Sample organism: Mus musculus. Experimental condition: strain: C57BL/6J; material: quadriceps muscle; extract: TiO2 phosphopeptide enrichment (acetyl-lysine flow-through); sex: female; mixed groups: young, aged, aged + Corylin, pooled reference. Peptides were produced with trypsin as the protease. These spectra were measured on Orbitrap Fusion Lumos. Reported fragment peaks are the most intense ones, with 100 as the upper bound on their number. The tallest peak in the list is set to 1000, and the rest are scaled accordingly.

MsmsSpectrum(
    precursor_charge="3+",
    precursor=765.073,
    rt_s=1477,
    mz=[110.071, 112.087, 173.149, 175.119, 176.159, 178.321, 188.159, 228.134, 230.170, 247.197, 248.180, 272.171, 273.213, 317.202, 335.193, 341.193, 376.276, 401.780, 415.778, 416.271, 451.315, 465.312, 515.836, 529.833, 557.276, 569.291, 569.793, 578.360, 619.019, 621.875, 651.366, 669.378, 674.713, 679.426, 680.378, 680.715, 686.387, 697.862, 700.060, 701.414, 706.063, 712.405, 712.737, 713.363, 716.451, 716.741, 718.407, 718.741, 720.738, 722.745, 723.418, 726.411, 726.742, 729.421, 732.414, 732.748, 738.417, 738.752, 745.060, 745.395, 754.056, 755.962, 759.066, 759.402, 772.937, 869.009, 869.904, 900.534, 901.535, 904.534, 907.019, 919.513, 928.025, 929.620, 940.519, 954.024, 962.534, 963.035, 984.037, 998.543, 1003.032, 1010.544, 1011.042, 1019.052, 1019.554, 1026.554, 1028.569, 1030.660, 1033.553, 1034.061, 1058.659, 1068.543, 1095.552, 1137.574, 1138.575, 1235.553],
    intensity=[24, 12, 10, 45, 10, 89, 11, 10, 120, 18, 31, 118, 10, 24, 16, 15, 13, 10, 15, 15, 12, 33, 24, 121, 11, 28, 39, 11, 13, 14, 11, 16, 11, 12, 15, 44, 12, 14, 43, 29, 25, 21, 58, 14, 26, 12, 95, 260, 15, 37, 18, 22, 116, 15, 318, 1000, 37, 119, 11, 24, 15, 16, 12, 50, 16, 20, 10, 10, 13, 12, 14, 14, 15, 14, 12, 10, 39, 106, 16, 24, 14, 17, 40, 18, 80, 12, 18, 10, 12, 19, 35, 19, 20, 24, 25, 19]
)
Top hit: [TMT6plex]-SVGK[TMT6plex]VEPSSQSPGRS[Phospho]PR, probability 80% or [TMT6plex]-SVGK[TMT6plex]VEPSSQS[Phospho]PGRSPR, probability 15%
The site of the modification is ambiguous.
Interpreted peaks, taking the likeliest candidate:
- 732.414: p-H3PO4+++
- 529.833: b6++
- 230.170: cleaved tag
- 272.171: y2
- 759.402: p-NH3+++
- 175.119: y1
- 962.534: b15-H3PO4++
- 1058.659: b6
- 465.312: b5++
- 569.291: y11-H3PO4++
- 1138.575: y11-H3PO4 M+1
- 317.202: b1
- 1137.574: y11-H3PO4
- 1235.553: y11
- 772.937: b11++
- 928.025: b14++
- 341.193: y3-H3PO4
- 729.421: b10++
- 416.271: b2
- 415.778: b4++
- 919.513: b14-NH3++
- 621.875: b8++
- 929.620: b5
- 759.066: p-H2O+++
- 112.087: imm. R-NH3
- 578.360: b7++
- 651.366: y6-H3PO4
- 1030.660: a6